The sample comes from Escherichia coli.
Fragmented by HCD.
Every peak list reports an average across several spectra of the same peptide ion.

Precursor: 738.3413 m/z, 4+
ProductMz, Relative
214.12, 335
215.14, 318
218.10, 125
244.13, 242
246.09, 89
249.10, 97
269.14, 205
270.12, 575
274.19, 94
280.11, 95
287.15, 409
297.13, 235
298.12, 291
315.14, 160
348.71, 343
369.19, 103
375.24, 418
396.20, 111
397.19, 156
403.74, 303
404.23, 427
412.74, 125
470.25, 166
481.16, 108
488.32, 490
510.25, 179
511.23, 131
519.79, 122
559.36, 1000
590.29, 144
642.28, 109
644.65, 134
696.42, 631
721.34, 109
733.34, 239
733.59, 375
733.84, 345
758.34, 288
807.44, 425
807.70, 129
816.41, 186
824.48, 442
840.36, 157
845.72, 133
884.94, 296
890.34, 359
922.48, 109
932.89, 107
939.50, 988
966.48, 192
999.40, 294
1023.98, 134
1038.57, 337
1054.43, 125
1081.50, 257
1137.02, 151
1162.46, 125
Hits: {"QWVNMQDDYHCIYCIVDQHAITVR": "very likely, 90%"}
Modifications: none
Formula: C129H192N36O38S3
Theoretical neutral mass: 2949.3360 Da
Cleavages seen: 9 of 23
Species: Escherichia coli
Interpreted peaks: 214.12: int. VN; 215.14: int. IT; 218.10: int. NM-28; 246.09: int. NM; 274.19: y2; 287.15: a2; 297.13: b2-18; 298.12: b2-17; 315.14: b2; 348.71: y6^2; 375.24: y3; 396.20: b3-18; 397.19: b3-17; 403.74: y7-18^2; 404.23: y7-17^2; 412.74: y7^2; 470.25: y8^2; 488.32: y4; 510.25: b4-18; 511.23: b4-17; 519.79: y9^2; 559.36: y5; 642.28: b5-17; 696.42: y6; 733.84: precursor-18^4; 824.48: y7; 922.48: y8-17; 939.50: y8; 999.40: b8-18; 1038.57: y9; 1162.46: b9-18